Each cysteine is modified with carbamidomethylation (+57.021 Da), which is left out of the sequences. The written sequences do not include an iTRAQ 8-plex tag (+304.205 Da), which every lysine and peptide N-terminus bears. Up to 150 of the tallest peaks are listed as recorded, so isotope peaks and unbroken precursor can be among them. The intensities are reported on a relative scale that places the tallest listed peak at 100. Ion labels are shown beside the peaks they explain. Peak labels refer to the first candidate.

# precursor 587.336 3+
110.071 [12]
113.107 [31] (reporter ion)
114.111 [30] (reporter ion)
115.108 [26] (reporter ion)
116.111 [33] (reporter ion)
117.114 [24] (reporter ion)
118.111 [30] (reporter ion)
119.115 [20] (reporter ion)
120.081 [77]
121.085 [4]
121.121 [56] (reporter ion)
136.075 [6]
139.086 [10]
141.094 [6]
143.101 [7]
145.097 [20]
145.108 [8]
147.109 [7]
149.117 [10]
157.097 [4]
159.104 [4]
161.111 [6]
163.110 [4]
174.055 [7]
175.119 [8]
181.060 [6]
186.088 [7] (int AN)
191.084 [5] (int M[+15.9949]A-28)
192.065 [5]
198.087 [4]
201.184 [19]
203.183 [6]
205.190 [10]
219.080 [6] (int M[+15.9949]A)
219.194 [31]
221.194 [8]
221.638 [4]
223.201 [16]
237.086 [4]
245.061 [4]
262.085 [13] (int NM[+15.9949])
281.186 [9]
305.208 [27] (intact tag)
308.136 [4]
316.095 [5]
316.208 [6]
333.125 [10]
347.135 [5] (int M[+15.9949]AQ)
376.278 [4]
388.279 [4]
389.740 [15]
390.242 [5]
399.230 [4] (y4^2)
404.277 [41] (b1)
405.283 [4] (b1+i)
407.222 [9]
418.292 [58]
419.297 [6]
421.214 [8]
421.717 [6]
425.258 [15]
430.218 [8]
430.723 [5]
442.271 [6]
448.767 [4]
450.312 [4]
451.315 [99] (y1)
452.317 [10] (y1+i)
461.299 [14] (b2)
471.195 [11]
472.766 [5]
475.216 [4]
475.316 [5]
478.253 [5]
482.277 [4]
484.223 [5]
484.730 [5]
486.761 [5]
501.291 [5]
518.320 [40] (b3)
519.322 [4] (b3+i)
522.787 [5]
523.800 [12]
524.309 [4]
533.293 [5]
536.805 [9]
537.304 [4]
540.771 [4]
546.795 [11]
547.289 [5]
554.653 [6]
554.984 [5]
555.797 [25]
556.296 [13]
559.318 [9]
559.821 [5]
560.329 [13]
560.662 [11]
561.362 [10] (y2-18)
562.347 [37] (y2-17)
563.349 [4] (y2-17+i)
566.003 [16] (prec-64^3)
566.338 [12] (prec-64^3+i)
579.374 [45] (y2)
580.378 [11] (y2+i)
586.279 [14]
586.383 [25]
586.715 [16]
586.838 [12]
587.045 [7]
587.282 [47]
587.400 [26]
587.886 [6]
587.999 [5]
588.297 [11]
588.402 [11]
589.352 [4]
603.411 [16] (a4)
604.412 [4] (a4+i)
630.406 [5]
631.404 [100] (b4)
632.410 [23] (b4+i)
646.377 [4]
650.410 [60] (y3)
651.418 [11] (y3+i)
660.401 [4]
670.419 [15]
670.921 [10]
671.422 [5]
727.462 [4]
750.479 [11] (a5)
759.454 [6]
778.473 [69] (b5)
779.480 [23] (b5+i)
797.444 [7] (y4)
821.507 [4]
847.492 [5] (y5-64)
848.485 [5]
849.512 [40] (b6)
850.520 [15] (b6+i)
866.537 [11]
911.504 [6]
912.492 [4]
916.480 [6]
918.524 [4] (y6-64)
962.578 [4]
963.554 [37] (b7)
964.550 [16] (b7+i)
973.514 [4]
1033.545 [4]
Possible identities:
- VGGLFANM[+15.9949]AQK (confidence 0.99)
Elemental formula: C64[13C]14H130N20[15N]2O21S
Monoisotopic mass: 1758.9912 Da
Intensity explained: 53%
From protein: GDP-L-fucose synthase (PTTT1_LOCUS42649, A0A8J9TCS7)
Location: 63-73
Protein's organism: Phaeodactylum tricornutum
Stretches of unproven order: none

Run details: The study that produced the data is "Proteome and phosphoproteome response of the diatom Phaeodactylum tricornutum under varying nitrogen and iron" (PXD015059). The sample was obtained from Phaeodactylum tricornutum. Recorded for this sample: material: cells. Proteins were digested with trypsin. The measurements were made on LTQ Orbitrap Velos.